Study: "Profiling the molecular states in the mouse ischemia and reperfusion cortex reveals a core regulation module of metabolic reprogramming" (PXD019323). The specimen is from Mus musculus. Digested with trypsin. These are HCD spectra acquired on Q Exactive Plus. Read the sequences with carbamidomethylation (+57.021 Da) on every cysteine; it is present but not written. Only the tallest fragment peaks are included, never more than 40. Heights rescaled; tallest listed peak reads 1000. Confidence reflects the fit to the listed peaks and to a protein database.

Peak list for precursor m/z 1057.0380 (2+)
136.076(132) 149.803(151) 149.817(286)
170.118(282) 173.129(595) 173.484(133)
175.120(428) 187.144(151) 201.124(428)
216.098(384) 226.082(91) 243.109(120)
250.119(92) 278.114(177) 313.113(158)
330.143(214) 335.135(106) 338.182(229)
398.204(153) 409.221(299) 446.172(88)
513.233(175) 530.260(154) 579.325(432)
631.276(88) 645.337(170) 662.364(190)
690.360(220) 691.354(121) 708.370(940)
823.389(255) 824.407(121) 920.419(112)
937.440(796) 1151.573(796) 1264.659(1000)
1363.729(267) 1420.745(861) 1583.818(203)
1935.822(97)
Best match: SLSQNYGVLK[hydroxyisobutyryl]NDEGIAYR
Reliability: high
Modified residues: hydroxyisobutyrylation on K10 | Calculated mass: 2112.0487 Da | Bonds covered: 13 of 17 | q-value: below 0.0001 | Precursor neutral mass: 2112.061 Da | Order taken from the database: S1-L2, S3-N5, G14-I15
Peaks accounted for: [(136.076, "immonium Y"), (173.129, "a2"), (175.120, "y1"), (201.124, "b2"), (216.098, "int. SQ"), (243.109, "int. QN"), (250.119, "int. NY-CO"), (278.114, "int. NY"), (330.143, "int. SQN"), (335.135, "int. NYG"), (338.182, "y2"), (398.204, "b4-H2O"), (409.221, "y3"), (513.233, "b5-NH3"), (530.260, "b5"), (579.325, "y5"), (690.360, "y6-H2O"), (708.370, "y6"), (823.389, "y7"), (920.419, "y8-NH3"), (937.440, "y8"), (1151.573, "y9"), (1264.659, "y10"), (1363.729, "y11"), (1420.745, "y12"), (1583.818, "y13")]